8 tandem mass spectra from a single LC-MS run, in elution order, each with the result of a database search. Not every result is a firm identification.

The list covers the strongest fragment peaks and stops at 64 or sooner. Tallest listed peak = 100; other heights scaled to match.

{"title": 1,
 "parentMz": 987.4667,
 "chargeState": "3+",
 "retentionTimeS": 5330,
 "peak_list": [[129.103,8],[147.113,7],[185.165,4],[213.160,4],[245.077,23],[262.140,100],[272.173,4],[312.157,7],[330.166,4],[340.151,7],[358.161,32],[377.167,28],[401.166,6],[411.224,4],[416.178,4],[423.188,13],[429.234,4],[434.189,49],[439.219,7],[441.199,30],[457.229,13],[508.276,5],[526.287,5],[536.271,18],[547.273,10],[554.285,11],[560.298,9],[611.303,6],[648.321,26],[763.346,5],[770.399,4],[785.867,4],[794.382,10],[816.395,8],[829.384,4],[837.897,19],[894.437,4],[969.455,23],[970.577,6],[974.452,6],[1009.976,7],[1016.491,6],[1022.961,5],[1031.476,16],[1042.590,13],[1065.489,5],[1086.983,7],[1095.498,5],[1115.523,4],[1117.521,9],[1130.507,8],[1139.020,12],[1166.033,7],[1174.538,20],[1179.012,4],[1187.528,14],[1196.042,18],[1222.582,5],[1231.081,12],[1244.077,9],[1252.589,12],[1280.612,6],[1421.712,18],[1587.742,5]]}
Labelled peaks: b3 at 358.161, b2 at 245.077, y14 2+ at 837.897, y20 2+ at 1196.042, y17 2+ at 1031.476, y20-NH3 2+ at 1187.528, b4 at 457.229, y21 2+ at 1252.589, y19 2+ at 1139.020, y13 2+ at 794.382, y21-NH3 2+ at 1244.077, y4 at 560.298, y19-NH3 2+ at 1130.507, y1-H2O at 129.103, y1 at 147.113, y18-NH3 2+ at 1086.983, b4-H2O at 439.219, b3-H2O at 340.151, y16 2+ at 974.452, int(SPSE) at 401.166, y13 at 1587.742, y18 2+ at 1095.498, y17-NH3 2+ at 1022.961, y15 2+ at 894.437, y14-NH3 2+ at 829.384, a3 at 330.166, y13-NH3 2+ at 785.867, a4 at 429.234
Potential peptides:
* EDIVLNSQNC[Carbamidomethyl]ISPSETRN[Deamidated]QVDRC[Carbamidomethyl]PK (tentative, 60%)
* EDIVLNSQNC[Carbamidomethyl]ISPSETRNQ[Deamidated]VDRC[Carbamidomethyl]PK (tentative, 40%)
Protein match: Uridylate-specific endoribonuclease (ENDOU, P21128)
Position in protein: 159-183

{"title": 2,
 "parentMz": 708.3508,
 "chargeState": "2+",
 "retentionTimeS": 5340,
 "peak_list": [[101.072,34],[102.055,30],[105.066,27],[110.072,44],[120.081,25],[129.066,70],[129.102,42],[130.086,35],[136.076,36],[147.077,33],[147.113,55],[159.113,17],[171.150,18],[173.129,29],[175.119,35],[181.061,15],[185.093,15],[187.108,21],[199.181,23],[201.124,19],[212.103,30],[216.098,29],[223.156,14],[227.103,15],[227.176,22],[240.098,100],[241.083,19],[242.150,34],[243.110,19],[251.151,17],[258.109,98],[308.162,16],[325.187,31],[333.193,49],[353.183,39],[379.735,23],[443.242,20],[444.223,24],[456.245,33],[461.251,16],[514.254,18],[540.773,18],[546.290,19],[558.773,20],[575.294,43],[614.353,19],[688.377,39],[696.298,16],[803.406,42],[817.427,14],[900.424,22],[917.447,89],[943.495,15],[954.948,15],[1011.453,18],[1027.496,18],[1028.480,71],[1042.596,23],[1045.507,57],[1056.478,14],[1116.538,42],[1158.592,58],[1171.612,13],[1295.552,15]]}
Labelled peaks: b2-H2O at 240.098, b2 at 258.109, y7 at 917.447, y8-NH3 at 1028.480, y9 at 1158.592, y8 at 1045.507, y1 at 147.113, y2 at 333.193, y4 at 575.294, y6 at 803.406, y1-H2O at 129.102, y5 at 688.377, b3-H2O at 353.183, y1-NH3 at 130.086, int(QI) at 242.150, Imm-Q at 101.072, a1 at 102.055, y3-NH3 at 444.223, y7-NH3 at 900.424, y3-H2O at 443.242, b2-NH3 at 241.083, int(QN) at 243.110, y8-H2O at 1027.496, y8-H2O 2+ at 514.254, y3 at 461.251
Potential peptides:
* Q[Deamidated]QIQNDLNQWK (leaning, 80%)
* QQ[Deamidated]IQNDLNQWK (doubtful, 15%)
Protein match: Desmoplakin (DSP, P15924)
Position in protein: 1858-1868

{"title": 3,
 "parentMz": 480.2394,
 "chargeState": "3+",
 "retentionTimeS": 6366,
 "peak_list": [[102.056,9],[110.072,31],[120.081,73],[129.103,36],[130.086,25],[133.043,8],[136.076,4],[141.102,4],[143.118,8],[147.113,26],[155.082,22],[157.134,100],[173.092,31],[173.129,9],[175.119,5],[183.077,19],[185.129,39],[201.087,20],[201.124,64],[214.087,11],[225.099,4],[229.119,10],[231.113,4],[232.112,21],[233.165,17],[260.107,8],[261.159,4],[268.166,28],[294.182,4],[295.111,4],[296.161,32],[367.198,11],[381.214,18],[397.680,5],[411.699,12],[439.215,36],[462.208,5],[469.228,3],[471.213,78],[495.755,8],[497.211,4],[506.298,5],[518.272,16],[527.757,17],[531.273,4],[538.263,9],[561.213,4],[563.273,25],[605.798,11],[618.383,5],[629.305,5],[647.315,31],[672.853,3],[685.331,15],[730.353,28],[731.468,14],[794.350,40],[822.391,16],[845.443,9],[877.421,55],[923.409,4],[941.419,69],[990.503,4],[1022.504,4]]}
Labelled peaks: int(AI-CO) at 157.134, y7 2+ at 471.213, Imm-F at 120.081, y7 at 941.419, y7-CH4SO at 877.421, y6 at 794.350, int(AI) at 185.129, y1-H2O at 129.103, y7-CH4SO 2+ at 439.215, b3-H2O at 296.161, a2 at 173.092, Imm-H at 110.072, y5 at 647.315, y6-CH4SO at 730.353, y1 at 147.113, y9 2+ at 563.273, y1-NH3 at 130.086, b2 at 201.087, b2-H2O at 183.077, y3 at 381.214, int(IF-CO) at 233.165, y8 2+ at 527.757, y4 at 518.272, b4-H2O at 367.198, a1 at 102.056, y8-CH4SO 2+ at 495.755, y5-H2O at 629.305, y6 2+ at 397.680, y7-H2O 2+ at 462.208, y7-H2O at 923.409, y8-CH4SO at 990.503, int(IF) at 261.159, y2 at 294.182, int(FM[Oxidation]EH) at 561.213, int(HS) at 225.099, y9-CH4SO 2+ at 531.273, int(FM[Oxidation]) at 295.111
Potential peptides:
* EAIAIFM[Oxidation]EHSFK (confident, 99%)
Calculated monoisotopic mass: 1437.6962 Da
Protein match: Guanylate-binding protein 6 (GBP6, Q6ZN66)
Position in protein: 362-373

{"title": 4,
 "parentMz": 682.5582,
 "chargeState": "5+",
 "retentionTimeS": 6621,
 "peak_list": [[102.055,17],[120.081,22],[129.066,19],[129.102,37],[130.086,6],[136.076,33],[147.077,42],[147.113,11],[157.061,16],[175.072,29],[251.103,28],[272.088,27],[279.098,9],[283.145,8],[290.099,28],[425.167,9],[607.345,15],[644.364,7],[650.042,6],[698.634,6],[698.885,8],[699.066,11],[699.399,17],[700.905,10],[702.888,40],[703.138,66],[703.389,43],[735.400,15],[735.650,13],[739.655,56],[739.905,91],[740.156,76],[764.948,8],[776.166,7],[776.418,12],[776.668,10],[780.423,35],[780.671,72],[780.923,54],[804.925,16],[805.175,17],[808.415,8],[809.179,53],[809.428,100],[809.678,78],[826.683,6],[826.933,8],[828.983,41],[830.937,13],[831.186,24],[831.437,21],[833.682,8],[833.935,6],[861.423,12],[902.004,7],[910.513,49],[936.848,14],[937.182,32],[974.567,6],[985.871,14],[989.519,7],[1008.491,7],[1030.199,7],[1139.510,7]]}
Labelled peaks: y16 2+ at 910.513, a2 at 147.077, y15 2+ at 828.983, y1-H2O at 129.102, Imm-Y at 136.076, y25 3+ isotope at 937.182, b2 at 175.072, b3 at 290.099, b3-H2O at 272.088, Imm-F at 120.081, Imm-E at 102.055, y18 3+ isotope at 699.399, b2-H2O at 157.061, y16 3+ at 607.345, y26 3+ at 985.871, y25 3+ at 936.848, y18 3+ at 699.066, y1 at 147.113, y12 2+ at 700.905, y13 2+ at 764.948, y16-NH3 2+ at 902.004, y11 2+ at 644.364, y1-NH3 at 130.086, y17 2+ at 974.567, y17 3+ at 650.042
Potential peptides:
* SSDYFGNGRVTEFKYGAKLGTVIRKWNGEK as its M+1 isotope (leaning, 80%)
* SSDYFGN[Deamidated]GRVTEFKYGAKLGTVIRKWNGEK (doubtful, 10%)

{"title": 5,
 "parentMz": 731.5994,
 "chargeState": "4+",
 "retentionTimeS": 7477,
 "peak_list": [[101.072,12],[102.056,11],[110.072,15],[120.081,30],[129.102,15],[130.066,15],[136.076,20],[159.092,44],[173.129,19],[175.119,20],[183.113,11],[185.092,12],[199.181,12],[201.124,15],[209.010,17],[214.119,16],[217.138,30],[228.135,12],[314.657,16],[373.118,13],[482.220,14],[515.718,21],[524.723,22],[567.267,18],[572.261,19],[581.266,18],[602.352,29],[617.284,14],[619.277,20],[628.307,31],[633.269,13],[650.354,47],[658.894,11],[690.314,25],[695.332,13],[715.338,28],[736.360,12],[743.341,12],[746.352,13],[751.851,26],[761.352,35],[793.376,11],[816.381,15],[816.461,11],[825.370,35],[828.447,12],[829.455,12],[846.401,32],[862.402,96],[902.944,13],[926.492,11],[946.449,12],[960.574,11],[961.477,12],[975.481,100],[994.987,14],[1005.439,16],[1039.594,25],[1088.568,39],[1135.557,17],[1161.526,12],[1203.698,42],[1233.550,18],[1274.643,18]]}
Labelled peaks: y8 at 975.481, y7 at 862.402, Imm-W at 159.092, y9 at 1088.568, b15 2+ at 825.370, y6 at 761.352, Imm-F at 120.081, b14 2+ at 751.851, y5 at 690.314, b10 2+ at 524.723, b10-H2O 2+ at 515.718, y1 at 175.119, y4 at 619.277, int(SL-CO) at 173.129, b11-H2O 2+ at 572.261, y10 at 1274.643, b11 2+ at 581.266, int(SL) at 201.124, Imm-H at 110.072, y13-H2O 2+ at 816.381, y3 at 482.220, y19 3+ at 746.352, b14-NH3 2+ at 743.341, b2 at 228.135, b11 at 1161.526, int(SL-H2O) at 183.113
Potential peptides:
* LNNAHHC[Carbamidomethyl]GGSLINNM[Oxidation]WILTAAHC[Carbamidomethyl]FR (confident, 99%)
Calculated monoisotopic mass: 2922.3588 Da
Protein match: Transmembrane protease serine 11D (TMPRSS11D, O60235)
Position in protein: 206-230

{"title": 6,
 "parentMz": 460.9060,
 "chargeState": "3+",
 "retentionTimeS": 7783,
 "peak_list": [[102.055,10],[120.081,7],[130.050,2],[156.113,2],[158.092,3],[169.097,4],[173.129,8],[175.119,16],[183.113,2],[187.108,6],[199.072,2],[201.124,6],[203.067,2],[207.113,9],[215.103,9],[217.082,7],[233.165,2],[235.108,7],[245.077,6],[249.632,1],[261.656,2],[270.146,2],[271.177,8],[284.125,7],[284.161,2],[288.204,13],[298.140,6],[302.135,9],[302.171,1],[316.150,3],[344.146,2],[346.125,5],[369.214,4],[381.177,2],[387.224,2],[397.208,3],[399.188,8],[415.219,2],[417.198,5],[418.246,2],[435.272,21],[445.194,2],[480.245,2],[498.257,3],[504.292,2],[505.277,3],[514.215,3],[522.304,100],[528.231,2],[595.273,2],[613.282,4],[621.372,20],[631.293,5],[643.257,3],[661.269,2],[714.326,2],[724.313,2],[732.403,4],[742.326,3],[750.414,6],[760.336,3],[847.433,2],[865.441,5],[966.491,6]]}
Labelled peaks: y4 at 522.304, y3 at 435.272, y5 at 621.372, y1 at 175.119, y2 at 288.204, Imm-E at 102.055, int(SF-CO) at 207.113, b3 at 302.135, b2 at 215.103, y2-NH3 at 271.177, int(SL-CO) at 173.129, Imm-F at 120.081, b3-H2O at 284.125, int(SF) at 235.108, int(TD) at 217.082, int(DSL-H2O) at 298.140, int(DE) at 245.077, y8 at 966.491, int(SL) at 201.124, a2 at 187.108, y6 at 750.414, int(DSLT) at 417.198, int(TDE) at 346.125, y7 at 865.441, b6 at 631.293, y6-H2O at 732.403, b6-H2O at 613.282, b4-H2O at 397.208, int(DSL) at 316.150, y4-NH3 at 505.277, y1-NH3 at 158.092, b7-H2O at 742.326, b5-H2O at 498.257, b7 at 760.336, a4 at 387.224, y3-NH3 at 418.246, int(SL-H2O) at 183.113, int(DEV) at 344.146, b4 at 415.219, y4 2+ at 261.656, int(SLT-H2O) at 284.161, y4-H2O at 504.292, int(TDEV) at 445.194, y7-H2O at 847.433, int(TD-H2O) at 199.072, int(DS) at 203.067, int(SLT) at 302.171
Potential peptides:
* VDSLTDEVSFLR (confident, 99%)
Calculated monoisotopic mass: 1379.6933 Da
Protein match: Keratin, type II cytoskeletal 2 oral (KRT76, Q01546)
Position in protein: 308-319

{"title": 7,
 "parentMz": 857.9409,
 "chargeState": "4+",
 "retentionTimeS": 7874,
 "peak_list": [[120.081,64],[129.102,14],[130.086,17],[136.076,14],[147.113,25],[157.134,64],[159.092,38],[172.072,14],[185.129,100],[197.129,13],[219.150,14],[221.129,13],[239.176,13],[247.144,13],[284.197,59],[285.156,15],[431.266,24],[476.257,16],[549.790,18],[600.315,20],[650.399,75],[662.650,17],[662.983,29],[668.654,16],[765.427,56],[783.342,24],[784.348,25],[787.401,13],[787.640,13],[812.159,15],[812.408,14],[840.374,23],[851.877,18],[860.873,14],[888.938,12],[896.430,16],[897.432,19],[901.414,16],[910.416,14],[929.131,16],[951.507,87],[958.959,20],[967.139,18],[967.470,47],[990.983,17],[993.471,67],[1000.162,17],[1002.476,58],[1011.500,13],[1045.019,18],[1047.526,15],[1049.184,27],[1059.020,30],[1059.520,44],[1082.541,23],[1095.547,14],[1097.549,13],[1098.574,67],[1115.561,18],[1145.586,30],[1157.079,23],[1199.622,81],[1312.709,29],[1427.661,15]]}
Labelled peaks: b2 at 185.129, y7 at 951.507, y9 at 1199.622, y5 at 650.399, b9-H2O at 993.471, y8 at 1098.574, Imm-F at 120.081, a2 at 157.134, b3 at 284.197, b20 2+ at 1002.476, y6 at 765.427, y26 3+ isotope at 967.470, b21 2+ isotope at 1059.520, Imm-W at 159.092, b21 2+ at 1059.020, y10 at 1312.709, y28 3+ at 1049.184, y1 at 147.113, b4 at 431.266, b23-H2O 2+ at 1157.079, b19 2+ at 958.959, y9 2+ at 600.315, b22 2+ at 1115.561, y26 3+ at 967.139, y8 2+ at 549.790, y27 3+ at 1000.162, y1-NH3 at 130.086, y7 2+ at 476.257, b20 3+ at 668.654, y1-H2O at 129.102, int(VF-CO) at 219.150, Imm-Y at 136.076, int(VF) at 247.144, b9 at 1011.500
Potential peptides:
* ALVFVDNHDNQRGHGAGGASILTFWDARLYK (fairly confident, 90%)
Calculated monoisotopic mass: 3427.7174 Da

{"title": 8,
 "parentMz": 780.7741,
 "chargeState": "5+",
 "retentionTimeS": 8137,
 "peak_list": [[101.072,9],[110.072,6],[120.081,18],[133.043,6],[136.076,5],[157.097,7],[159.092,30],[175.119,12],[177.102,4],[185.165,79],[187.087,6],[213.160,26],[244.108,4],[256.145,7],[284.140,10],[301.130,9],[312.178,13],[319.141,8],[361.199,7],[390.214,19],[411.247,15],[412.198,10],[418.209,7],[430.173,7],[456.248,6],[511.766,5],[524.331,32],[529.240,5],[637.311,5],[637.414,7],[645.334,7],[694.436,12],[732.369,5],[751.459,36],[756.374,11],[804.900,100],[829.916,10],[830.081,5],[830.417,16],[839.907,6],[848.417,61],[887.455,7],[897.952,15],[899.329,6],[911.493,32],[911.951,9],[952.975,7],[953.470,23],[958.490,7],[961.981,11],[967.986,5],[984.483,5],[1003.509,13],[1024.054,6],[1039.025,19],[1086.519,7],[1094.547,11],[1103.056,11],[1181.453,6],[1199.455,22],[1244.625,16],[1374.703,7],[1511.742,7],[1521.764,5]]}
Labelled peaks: a2 at 185.165, y7 at 751.459, y8 at 911.493, y4 at 524.331, Imm-W at 159.092, b2 at 213.160, y18 2+ at 1039.025, Imm-F at 120.081, y21 2+ at 1244.625, y21 3+ isotope at 830.417, y3 at 411.247, y2 at 312.178, y17 2+ at 1003.509, y1 at 175.119, y6 at 694.436, y19 2+ at 1103.056, y19-NH3 2+ at 1094.547, y14 2+ at 829.916, int(PW) at 284.140, int(QPW) at 412.198, int(YH) at 301.130, Imm-Q at 101.072, int(GGWE) at 430.173, y12 at 1374.703, int(PW-CO) at 256.145, y5 at 637.414, y27 3+ at 1086.519, int(VG) at 157.097, Imm-H at 110.072, y8 2+ at 456.248, Imm-C(cam) at 133.043, y13 at 1521.764, y16 2+ at 967.986, y21 3+ at 830.081, Imm-Y at 136.076, y9-NH3 2+ at 511.766, int(GW) at 244.108
Potential peptides:
* IVGGWEC[Carbamidomethyl]EQHSQPWQAALYHFSTFQC[Carbamidomethyl]GGILVHR as its M+1 isotope (leaning, 80%)

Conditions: In terms of species, the sample is from Homo sapiens. Proteins were cut into peptides with trypsin. MS2 fragmentation method: HCD.